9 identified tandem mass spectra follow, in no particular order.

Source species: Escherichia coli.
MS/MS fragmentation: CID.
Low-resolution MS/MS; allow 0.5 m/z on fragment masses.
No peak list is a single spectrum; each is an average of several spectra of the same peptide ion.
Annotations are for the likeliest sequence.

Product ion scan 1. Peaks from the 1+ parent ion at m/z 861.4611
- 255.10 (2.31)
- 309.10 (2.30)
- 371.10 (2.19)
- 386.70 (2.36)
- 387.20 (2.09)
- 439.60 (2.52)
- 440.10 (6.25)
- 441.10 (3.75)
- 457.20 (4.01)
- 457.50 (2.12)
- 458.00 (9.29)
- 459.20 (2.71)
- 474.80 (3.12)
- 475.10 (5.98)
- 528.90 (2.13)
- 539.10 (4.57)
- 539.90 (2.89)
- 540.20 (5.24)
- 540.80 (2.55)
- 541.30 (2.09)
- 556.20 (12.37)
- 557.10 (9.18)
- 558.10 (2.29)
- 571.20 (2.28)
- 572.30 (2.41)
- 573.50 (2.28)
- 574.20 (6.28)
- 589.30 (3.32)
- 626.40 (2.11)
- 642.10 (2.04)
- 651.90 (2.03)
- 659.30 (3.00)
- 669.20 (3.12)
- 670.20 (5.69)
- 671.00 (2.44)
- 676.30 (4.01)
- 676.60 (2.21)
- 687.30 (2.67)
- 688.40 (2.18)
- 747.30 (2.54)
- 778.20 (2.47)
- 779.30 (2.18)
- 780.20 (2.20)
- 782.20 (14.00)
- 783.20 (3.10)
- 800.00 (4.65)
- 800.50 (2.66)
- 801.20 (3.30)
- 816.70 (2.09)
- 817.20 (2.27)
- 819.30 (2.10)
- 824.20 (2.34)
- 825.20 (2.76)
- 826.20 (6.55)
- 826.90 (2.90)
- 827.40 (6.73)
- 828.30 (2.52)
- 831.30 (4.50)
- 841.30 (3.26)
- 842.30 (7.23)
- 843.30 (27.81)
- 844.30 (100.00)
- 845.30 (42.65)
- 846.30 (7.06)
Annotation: 556.20 b6-H2O, 843.30 p-H2O, 844.30 p-NH3
Candidates, best first:
1) NASMAVLR [secure]
Protein: Carbamoyl phosphate synthase large chain (carB, P00968)
Residues: 266-273

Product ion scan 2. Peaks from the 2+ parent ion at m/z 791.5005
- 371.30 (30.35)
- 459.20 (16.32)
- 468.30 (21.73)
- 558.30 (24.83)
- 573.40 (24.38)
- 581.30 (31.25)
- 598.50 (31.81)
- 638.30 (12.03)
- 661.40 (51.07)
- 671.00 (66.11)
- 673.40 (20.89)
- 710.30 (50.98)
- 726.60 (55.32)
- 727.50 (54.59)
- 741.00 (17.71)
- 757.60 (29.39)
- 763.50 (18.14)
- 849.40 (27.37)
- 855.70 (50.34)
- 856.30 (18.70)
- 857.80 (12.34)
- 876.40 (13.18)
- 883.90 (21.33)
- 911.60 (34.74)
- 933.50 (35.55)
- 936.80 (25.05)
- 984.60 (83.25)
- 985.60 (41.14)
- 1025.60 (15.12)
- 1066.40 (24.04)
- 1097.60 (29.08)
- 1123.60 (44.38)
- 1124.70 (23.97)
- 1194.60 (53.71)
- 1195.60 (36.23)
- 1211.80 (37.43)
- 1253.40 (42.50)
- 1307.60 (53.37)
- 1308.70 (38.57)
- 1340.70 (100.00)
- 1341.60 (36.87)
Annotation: 371.30 b3, 459.20 y4, 468.30 b4-NH3, 558.30 y5, 581.30 b5-NH3, 598.50 b5, 671.00 y12^2, 710.30 b6-NH3, 855.70 y8, 911.60 b8, 984.60 y9, 985.60 y9 iso1, 1097.60 y10, 1123.60 b10, 1124.70 b10 iso1, 1194.60 b11, 1195.60 b11 iso1, 1211.80 y11, 1307.60 b12, 1308.70 b12 iso1, 1340.70 y12, 1341.60 y12 iso1
Candidates, best first:
1) LKENLEALLVALKK [secure]
Protein: Large ribosomal subunit protein uL1 (rplA, P0A7L0)
Residues: 185-198

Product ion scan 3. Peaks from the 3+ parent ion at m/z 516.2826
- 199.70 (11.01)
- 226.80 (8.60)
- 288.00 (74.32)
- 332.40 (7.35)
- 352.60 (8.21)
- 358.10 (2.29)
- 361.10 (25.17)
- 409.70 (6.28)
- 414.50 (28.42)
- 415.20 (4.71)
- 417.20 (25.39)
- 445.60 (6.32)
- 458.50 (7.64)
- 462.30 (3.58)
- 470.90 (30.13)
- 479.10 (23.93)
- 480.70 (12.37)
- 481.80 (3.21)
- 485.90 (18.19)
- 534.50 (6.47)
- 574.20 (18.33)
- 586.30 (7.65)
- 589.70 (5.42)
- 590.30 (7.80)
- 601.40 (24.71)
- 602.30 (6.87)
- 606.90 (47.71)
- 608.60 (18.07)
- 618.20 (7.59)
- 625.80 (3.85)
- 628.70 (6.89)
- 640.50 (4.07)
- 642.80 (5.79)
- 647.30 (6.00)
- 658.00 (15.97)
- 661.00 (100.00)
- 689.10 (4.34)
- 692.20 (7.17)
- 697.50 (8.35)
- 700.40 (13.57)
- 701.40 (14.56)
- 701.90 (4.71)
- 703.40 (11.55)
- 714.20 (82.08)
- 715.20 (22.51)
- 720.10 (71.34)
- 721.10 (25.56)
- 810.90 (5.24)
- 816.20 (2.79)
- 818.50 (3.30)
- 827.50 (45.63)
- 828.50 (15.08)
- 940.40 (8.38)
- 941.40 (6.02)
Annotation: 226.80 b2, 358.10 b3, 361.10 y6^2, 414.50 b7^2, 417.20 y7^2, 470.90 b8^2, 479.10 y4, 606.90 y5, 608.60 b10^2, 661.00 y11^2, 714.20 b6, 715.20 b6 iso1, 720.10 y6, 721.10 y6 iso1, 827.50 b7, 828.50 b7 iso1, 940.40 b8, 941.40 b8 iso1
Candidates, best first:
1) LIMDQIILQM[+15.9949]GQK [secure]
Protein: Chaperone SurA (surA, P0ABZ6)
Residues: 74-86

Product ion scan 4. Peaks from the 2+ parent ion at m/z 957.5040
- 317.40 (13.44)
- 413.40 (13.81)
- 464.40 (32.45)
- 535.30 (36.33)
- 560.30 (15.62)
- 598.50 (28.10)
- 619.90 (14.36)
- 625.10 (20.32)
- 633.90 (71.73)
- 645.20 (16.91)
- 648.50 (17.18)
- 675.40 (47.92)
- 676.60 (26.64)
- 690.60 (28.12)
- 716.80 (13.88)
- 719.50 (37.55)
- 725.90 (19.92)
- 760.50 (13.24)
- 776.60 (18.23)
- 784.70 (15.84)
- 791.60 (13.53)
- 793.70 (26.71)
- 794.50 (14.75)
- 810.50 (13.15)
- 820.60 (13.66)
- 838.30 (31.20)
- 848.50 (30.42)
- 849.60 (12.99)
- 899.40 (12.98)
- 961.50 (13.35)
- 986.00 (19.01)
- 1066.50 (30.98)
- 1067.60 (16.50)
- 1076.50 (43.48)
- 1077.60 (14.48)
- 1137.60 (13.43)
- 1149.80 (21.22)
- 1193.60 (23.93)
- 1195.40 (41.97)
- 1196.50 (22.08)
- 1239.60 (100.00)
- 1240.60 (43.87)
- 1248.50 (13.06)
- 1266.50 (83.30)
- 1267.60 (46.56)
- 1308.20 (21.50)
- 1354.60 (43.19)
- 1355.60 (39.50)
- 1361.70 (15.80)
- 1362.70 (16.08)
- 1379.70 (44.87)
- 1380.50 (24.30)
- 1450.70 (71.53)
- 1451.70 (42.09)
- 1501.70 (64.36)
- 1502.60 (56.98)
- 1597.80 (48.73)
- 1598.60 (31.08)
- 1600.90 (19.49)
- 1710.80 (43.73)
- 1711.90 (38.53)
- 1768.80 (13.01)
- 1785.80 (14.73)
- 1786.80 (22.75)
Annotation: 317.40 y3, 413.40 b4, 464.40 y4, 535.30 y5, 560.30 b5, 598.50 b10^2, 633.90 b11^2, 648.50 y6, 675.40 b6, 676.60 b6 iso1, 690.60 b12^2, 719.50 y7, 725.90 b13^2, 810.50 a7, 838.30 b7, 848.50 y8, 849.60 y8 iso1, 961.50 y9, 1066.50 b9, 1067.60 b9 iso1, 1076.50 y10, 1077.60 y10 iso1, 1195.40 b10, 1196.50 b10 iso1, 1239.60 y11, 1240.60 y11 iso1, 1248.50 b11-H2O, 1266.50 b11, 1267.60 b11 iso1, 1354.60 y12, 1355.60 y12 iso1, 1361.70 b12-H2O, 1362.70 b12-NH3, 1379.70 b12, 1380.50 b12 iso1, 1450.70 b13, 1451.70 b13 iso1, 1501.70 y13, 1502.60 y13 iso1, 1597.80 b14, 1600.90 y14, 1710.80 b15, 1711.90 b15 iso1, 1768.80 y16-NH3, 1785.80 y16
Candidates, best first:
1) KGQVFDYDLEALAFIGK [secure]
Protein: 2-isopropylmalate synthase (leuA, P09151)
Residues: 367-383

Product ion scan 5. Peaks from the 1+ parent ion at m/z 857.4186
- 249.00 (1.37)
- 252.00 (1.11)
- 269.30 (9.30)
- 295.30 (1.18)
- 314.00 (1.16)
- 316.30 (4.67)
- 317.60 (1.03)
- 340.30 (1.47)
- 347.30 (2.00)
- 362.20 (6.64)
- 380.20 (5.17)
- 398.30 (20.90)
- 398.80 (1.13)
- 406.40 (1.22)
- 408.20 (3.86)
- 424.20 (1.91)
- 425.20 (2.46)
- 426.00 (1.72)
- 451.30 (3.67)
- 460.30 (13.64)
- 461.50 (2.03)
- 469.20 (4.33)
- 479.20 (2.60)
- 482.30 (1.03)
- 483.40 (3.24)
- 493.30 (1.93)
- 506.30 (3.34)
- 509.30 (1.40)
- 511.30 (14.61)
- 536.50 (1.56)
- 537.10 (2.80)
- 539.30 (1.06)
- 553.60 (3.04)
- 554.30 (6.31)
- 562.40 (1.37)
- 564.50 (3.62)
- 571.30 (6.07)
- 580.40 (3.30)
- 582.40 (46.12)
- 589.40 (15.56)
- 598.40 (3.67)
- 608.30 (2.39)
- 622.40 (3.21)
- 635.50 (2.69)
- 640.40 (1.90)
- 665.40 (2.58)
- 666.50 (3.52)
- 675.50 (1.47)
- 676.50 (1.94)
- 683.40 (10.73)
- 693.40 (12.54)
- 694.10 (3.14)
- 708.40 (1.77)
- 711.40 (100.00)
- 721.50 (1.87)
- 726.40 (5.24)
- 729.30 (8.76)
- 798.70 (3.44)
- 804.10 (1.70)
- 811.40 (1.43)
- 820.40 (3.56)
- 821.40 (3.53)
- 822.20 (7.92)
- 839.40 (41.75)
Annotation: 269.30 b2, 398.30 b3, 460.30 y4, 511.30 b4, 582.40 b5, 589.40 y5, 683.40 a6, 693.40 b6-H2O, 711.40 b6, 839.40 p-H2O
Candidates, best first:
1) MHELAEK [secure]
Protein: Threonine--tRNA ligase (thrS, P0A8M3)
Residues: 124-130

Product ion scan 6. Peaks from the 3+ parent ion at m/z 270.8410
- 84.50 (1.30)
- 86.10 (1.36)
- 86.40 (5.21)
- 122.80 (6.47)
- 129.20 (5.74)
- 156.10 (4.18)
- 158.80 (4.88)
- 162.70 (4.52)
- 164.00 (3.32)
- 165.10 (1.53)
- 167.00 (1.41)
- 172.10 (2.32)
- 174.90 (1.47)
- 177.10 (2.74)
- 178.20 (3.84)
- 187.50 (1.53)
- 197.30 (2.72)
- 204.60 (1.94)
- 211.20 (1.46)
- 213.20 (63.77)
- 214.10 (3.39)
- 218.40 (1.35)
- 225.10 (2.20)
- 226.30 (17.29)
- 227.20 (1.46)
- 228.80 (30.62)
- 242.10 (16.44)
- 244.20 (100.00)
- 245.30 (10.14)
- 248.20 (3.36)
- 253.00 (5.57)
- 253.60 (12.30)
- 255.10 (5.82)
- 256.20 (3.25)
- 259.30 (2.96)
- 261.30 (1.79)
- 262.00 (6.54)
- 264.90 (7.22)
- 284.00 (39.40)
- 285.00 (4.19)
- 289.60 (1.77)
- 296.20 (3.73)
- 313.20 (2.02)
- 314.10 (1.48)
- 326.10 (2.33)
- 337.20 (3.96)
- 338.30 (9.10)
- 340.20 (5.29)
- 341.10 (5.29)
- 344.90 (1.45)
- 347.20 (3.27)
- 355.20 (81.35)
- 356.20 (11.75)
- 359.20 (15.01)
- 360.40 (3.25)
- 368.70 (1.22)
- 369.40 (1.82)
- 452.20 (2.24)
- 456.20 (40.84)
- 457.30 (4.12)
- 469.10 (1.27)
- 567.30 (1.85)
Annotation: 225.10 b2-NH3, 228.80 y4^2, 242.10 b2, 244.20 y2, 284.00 b5^2, 337.20 b3-H2O, 338.30 b3-NH3, 341.10 y3-H2O, 355.20 b3, 356.20 b3 iso1, 359.20 y3, 360.40 y3 iso1, 452.20 b4, 456.20 y4, 457.30 y4 iso1
Candidates, best first:
1) KILPDPK [probable]
Protein: Small ribosomal subunit protein uS7 (rpsG, P02359)
Residues: 11-17

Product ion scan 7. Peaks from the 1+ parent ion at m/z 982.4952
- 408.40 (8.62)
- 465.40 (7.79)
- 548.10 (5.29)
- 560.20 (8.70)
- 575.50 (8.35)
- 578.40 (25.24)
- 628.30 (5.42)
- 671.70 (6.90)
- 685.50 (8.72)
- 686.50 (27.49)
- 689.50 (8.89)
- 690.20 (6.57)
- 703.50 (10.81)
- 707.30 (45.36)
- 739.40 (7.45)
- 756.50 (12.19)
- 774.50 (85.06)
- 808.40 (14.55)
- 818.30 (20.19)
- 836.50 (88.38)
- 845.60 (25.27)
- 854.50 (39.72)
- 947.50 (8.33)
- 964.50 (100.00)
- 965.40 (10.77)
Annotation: 408.40 b4, 465.40 b5, 575.50 y5, 578.40 b6, 685.50 y6-H2O, 686.50 y6-NH3, 689.50 b7-H2O, 703.50 y6, 707.30 b7, 756.50 y7-H2O, 774.50 y7, 836.50 b8, 845.60 y8, 964.50 p-H2O
Candidates, best first:
1) HAAQGLEEK [secure]
Protein: Serine/threonine kinase YeaG (yeaG, P0ACY3)
Residues: 94-102

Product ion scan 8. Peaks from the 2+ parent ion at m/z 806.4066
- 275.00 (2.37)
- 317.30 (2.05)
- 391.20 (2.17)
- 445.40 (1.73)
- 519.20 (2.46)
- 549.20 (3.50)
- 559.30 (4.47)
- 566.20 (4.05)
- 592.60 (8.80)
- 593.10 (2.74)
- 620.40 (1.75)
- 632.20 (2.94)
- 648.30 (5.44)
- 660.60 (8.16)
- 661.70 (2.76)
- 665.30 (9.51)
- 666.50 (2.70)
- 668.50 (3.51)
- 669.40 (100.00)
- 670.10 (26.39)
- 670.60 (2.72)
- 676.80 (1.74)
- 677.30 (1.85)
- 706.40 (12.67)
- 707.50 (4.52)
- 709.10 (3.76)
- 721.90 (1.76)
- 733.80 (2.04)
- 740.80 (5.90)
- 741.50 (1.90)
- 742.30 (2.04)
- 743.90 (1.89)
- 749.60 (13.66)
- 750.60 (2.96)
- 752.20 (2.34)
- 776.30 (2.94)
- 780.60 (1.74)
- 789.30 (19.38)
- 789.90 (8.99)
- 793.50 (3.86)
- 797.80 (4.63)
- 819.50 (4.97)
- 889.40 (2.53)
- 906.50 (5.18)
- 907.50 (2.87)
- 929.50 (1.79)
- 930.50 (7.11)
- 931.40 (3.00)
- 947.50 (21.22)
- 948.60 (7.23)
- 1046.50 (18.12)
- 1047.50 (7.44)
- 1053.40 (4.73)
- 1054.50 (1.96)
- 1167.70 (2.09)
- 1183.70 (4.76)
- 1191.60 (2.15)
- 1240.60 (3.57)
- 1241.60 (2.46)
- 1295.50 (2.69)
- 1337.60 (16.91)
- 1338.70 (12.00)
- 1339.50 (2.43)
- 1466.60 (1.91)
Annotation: 275.00 b2, 317.30 y3, 549.20 b5-NH3, 559.30 y5, 566.20 b5, 592.60 y10^2, 648.30 b6-NH3, 665.30 b6, 669.40 y12^2, 706.40 y6, 707.50 y6 iso1, 749.60 y13^2, 776.30 b7-NH3, 819.50 y7, 889.40 b8-NH3, 906.50 b8, 907.50 b8 iso1, 929.50 y8-H2O, 930.50 y8-NH3, 931.40 y8-NH3 iso1, 947.50 y8, 948.60 y8 iso1, 1046.50 y9, 1047.50 y9 iso1, 1053.40 b9, 1054.50 b9 iso1, 1183.70 y10, 1240.60 y11, 1241.60 y11 iso1, 1295.50 b11, 1337.60 y12, 1338.70 y12 iso1
Candidates, best first:
1) NC[+57.0215]PGHVQIFNQGLK [secure]
Protein: Threonine--tRNA ligase (thrS, P0A8M3)
Residues: 333-346

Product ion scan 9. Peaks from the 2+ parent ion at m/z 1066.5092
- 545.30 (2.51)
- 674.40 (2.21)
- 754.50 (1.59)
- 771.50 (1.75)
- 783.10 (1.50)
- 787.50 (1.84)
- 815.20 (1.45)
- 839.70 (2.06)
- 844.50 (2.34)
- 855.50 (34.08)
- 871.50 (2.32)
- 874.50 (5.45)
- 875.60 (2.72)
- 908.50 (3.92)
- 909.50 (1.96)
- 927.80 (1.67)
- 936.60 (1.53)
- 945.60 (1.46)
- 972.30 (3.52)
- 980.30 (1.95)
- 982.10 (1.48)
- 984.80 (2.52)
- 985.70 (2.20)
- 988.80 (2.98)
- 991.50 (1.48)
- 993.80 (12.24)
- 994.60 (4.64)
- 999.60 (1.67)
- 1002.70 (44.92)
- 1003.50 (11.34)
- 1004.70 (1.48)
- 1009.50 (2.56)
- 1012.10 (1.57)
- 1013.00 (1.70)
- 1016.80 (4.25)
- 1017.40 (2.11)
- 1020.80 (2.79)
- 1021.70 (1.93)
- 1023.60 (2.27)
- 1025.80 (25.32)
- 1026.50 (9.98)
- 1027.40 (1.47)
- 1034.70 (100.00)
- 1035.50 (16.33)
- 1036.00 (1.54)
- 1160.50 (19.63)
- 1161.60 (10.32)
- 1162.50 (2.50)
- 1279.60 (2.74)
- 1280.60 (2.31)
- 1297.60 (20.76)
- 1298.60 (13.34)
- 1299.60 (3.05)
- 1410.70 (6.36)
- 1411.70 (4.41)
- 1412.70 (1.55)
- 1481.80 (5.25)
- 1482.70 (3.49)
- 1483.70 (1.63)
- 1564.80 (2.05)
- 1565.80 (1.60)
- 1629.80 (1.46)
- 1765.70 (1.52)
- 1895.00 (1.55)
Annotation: 545.30 y4, 674.40 y5, 871.50 y15^2, 874.50 y7, 875.60 y7 iso1, 972.30 b8, 1002.70 y8, 1160.50 y10, 1161.60 y10 iso1, 1279.60 y11-H2O, 1297.60 y11, 1298.60 y11 iso1, 1410.70 y12, 1411.70 y12 iso1, 1481.80 y13, 1482.70 y13 iso1
Candidates, best first:
1) M[+15.9949]NELM[+15.9949]ALHTGQSLEQIER [secure]
Protein: ATP-dependent Clp protease proteolytic subunit (clpP, P0A6G7)
Residues: 163-180